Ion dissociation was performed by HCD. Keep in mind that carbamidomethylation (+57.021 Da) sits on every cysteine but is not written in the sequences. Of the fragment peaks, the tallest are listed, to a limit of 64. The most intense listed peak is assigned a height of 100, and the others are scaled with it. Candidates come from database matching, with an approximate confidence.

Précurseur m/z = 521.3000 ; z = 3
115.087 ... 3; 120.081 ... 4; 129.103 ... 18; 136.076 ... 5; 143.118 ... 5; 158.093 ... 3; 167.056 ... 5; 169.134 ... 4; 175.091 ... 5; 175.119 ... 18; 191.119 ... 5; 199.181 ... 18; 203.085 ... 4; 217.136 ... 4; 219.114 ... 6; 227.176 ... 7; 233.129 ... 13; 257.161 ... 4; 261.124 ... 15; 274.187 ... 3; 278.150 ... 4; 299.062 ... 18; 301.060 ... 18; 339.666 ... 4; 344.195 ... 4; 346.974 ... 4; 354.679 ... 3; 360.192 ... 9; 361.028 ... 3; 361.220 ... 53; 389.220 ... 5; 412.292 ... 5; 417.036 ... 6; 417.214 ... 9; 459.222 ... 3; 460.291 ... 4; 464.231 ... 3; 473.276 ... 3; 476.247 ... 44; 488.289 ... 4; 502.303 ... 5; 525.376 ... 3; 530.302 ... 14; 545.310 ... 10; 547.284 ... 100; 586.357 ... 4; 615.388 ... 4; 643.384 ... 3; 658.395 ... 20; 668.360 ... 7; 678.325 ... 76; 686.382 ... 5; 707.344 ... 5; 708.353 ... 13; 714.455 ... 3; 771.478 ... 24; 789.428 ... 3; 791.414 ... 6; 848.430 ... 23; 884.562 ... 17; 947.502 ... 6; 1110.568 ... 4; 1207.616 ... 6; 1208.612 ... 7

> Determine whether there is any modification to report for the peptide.
Modifications to report: none.

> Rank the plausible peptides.
#1 ILKPYVGLMADSVR	99%

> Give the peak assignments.
175.119 y1 | 274.187 y2 | 361.220 y3 | 476.247 y4 | 547.284 y5 | 678.325 y6 | 339.666 y6++ | 791.414 y7 | 848.430 y8 | 947.502 y9 | 1110.568 y10 | 1207.616 y11 | 668.360 y12++ | 227.176 b2 | 615.388 b5 | 714.455 b6 | 771.478 b7 | 884.562 b8 | 158.093 y1-NH3 | 257.161 y2-NH3 | 344.195 y3-NH3 | 459.222 y4-NH3 | 169.134 b3-H2O++ | 199.181 a2 | 175.091 int. MA-CO | 203.085 int. MA | 233.129 int. PY-CO | 261.124 int. PY | 360.192 int. PYV | 389.220 int. KPY | 417.214 int. PYVG | 488.289 int. KPYV | 502.303 int. LKPY | 530.302 int. PYVGL | 136.076 Y immonium | 1208.612 y11 isotope

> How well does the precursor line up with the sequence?
The error is +5.4 ppm, given a calculated m/z of 521.2972.

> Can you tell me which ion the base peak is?
m/z 547.284 represents y5, namely the last 5 residues (ADSVR), charge 1+.